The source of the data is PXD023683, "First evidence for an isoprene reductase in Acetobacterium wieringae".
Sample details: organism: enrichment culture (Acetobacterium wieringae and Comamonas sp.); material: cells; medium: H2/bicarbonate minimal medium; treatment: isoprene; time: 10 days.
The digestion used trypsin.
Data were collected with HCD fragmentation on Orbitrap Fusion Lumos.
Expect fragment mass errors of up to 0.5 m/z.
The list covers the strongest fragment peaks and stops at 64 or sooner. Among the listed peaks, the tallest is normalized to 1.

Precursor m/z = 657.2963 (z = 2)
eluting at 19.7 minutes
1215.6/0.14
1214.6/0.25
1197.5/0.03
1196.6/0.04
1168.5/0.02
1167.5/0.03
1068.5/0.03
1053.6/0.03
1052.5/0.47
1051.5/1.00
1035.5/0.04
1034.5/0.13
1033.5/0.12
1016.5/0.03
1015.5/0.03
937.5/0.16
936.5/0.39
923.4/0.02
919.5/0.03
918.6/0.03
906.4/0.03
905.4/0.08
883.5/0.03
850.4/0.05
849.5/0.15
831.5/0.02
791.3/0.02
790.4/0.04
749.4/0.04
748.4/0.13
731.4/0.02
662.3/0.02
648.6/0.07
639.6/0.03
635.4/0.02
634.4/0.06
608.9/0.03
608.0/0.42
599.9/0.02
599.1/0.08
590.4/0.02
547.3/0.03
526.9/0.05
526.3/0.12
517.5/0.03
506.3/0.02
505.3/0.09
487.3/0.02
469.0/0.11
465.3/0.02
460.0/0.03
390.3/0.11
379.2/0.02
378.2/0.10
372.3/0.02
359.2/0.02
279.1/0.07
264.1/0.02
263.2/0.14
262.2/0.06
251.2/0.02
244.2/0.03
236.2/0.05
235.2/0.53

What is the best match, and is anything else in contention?
VYDSTNEDKDK (confidence 0.99)

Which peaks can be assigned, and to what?
y9	1051.5
a2	235.2
y10 2+	608.0
y8	936.5
y10	1214.6
y8 isotope	937.5
y7	849.5
y10 isotope	1215.6
b2	263.2
y6	748.4
b9-H2O or y9-NH3	1034.5
y9 2+	526.3
y9-H2O	1033.5
y8 2+	469.0
y3	390.3
b3	378.2
y4	505.3
y5	634.4
y2	262.2
y7 isotope	850.4
y6 isotope	749.4
y10-H2O	1196.6
y8-H2O	918.6
b10	1167.5
y2-H2O	244.2
y6-NH3	731.4
y5 isotope	635.4
y3-H2O	372.3
y4-H2O	487.3
b6-H2O	662.3
y7-H2O	831.5
y4 isotope	506.3
b10 isotope	1168.5
b3 isotope	379.2